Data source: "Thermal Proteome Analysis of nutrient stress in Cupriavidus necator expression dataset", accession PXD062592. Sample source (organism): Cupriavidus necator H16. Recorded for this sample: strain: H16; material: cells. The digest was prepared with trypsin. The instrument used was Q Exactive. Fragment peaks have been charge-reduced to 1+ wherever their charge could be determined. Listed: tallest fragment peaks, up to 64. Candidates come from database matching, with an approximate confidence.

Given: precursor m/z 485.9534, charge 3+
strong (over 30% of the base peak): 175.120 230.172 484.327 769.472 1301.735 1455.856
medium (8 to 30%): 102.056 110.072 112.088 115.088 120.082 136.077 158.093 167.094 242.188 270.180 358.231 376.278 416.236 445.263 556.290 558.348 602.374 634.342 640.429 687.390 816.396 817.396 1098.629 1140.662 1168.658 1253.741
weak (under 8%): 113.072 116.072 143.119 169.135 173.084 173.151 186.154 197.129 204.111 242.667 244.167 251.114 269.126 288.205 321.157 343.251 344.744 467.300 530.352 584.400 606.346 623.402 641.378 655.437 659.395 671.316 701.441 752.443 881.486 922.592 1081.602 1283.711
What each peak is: prec = 1455.86, y1 = 175.12, y6 = 769.47, intact tag = 230.17, y4 = 484.33, b2 = 445.26, b4 = 687.39, a8 = 1140.66, y1-NH3 = 158.09, imm R-NH3 = 112.09, imm E = 102.06, b3 = 558.35, b1 = 358.23, y9 = 1098.63, b8 = 1168.66, y5 = 640.43, y5-NH3 = 623.40, y4++ = 242.67, y6-NH3 = 752.44, y7-NH3 = 881.49, y9-NH3 = 1081.60, a4 = 659.40, a3 = 530.35, y2 = 288.21, b9++ = 641.38, y4-NH3 = 467.30
Peptide call: (+229.16)-QSLEERPVLR
Reliability: near certain
Elemental formula: C60[13C]4H111N18[15N]O19
Matched intensity: 57%
Bond coverage: 8 of 9
Protein match: GntR family transcriptional regulator (H16_B0054, Q0K564)
Position in protein: 160-169
Order not shown by the fragments: P7-V8